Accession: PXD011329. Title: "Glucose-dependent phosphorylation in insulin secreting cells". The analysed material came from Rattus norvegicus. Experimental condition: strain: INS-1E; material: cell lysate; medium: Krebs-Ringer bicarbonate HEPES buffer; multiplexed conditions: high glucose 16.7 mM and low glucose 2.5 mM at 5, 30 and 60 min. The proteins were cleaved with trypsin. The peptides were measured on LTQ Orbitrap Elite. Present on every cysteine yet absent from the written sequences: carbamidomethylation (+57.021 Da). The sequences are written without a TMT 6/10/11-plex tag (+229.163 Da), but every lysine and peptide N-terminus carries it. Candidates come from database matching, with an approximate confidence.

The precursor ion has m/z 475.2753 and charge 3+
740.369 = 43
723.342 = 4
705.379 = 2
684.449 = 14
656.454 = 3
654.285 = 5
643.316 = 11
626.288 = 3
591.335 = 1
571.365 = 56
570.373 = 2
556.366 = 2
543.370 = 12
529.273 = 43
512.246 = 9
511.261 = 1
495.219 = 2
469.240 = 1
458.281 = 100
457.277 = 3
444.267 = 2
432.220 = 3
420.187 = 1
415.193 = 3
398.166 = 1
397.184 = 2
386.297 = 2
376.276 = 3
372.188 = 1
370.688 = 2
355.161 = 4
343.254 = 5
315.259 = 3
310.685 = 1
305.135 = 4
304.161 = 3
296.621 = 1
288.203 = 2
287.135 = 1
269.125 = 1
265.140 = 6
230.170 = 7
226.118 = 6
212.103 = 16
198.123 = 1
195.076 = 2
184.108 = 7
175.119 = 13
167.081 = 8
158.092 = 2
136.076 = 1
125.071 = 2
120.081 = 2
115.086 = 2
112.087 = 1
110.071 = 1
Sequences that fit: {"IDIIPNPQER": "almost certain"}
Modifications: only the fixed ones
Precursor mass error: +0.5 ppm
Matched intensity: 87%
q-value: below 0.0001
Ion assignments: [(112.087, "immonium R-NH3"), (158.092, "y1-NH3+"), (175.119, "y1+"), (184.108, "internal PN-CO"), (198.123, "internal PQ-CO"), (212.103, "internal PN"), (226.118, "internal PQ"), (230.170, "tag ion"), (265.140, "y4++"), (287.135, "y2-NH3+"), (304.161, "y2+"), (315.259, "a1+"), (343.254, "b1+"), (355.161, "internal PQE"), (370.688, "y6++"), (415.193, "y3-NH3+"), (432.220, "y3+"), (458.281, "b2+"), (511.261, "y4-H2O+"), (512.246, "y4-NH3+"), (529.273, "y4+"), (543.370, "a3+"), (571.365, "b3+"), (626.288, "y5-NH3+"), (643.316, "y5+"), (656.454, "a4+"), (684.449, "b4+"), (723.342, "y6-NH3+"), (740.369, "y6+")]